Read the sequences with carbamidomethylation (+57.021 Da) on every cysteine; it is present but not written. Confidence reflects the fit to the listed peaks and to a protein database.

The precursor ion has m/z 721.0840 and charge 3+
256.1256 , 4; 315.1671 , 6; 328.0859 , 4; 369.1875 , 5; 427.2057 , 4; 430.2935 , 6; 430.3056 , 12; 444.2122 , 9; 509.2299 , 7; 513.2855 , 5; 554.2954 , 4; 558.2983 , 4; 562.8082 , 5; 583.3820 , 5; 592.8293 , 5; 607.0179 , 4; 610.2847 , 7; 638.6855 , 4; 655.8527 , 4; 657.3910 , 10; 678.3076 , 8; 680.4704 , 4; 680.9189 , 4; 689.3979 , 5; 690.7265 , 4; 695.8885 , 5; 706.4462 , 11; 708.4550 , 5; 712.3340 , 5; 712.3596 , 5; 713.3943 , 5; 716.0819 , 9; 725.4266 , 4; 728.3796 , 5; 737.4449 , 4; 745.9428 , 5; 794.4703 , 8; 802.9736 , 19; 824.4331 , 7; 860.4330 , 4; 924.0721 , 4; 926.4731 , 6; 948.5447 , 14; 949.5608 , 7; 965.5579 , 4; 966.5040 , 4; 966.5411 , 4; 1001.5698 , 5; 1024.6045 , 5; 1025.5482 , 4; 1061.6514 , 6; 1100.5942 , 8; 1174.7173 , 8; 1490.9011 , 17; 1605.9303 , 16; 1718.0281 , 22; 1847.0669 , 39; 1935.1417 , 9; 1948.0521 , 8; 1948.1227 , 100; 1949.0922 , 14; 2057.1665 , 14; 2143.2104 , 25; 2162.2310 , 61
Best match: NVTQ[Deamidated]INTSKLINGAYIGILK - high / NVTQINTSKLINGAYIGILK as its M+1 isotope - very low
Deamidation and a 13C precursor both add about 1 Da.
Modified residues: deamidation on Q4
Formula: C97H165N25O30
Monoisotopic mass: 2160.2154 Da
Mass error: +6.8 ppm
Bond coverage: 10 of 19
Protein match: T9SS C-terminal target domain-containing protein (D1632_10965, A0A3M7LF37)
Position in protein: 360-379
Order taken from the database: N1-V2, T7-K9, N12-A14, Y15-I16, G17-K20
Fragment matches, taking the likeliest candidate: y18 at 1948.1227, y17 at 1847.0669, y16 at 1718.0281, y15++ at 802.9736, y14 at 1490.9011, y9 at 948.5447, y4 at 430.3056, y6 at 706.4462, b4 at 444.2122, b10 at 1100.5942, y15-NH3++ at 794.4703, y11 at 1174.7173, y10 at 1061.6514, b3 at 315.1671, y14++ at 745.9428, b14++ at 728.3796, y18-H2O++ at 965.5579, b12-NH3++ at 655.8527, y14-NH3++ at 737.4449

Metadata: organism=Chryseobacterium nematophagum. Experimental condition: material: culture supernatant (secreted proteins); genotype: wild type; time: overnight culture; extract: TCA precipitation. For digestion, trypsin was used. These spectra were measured on timsTOF HT.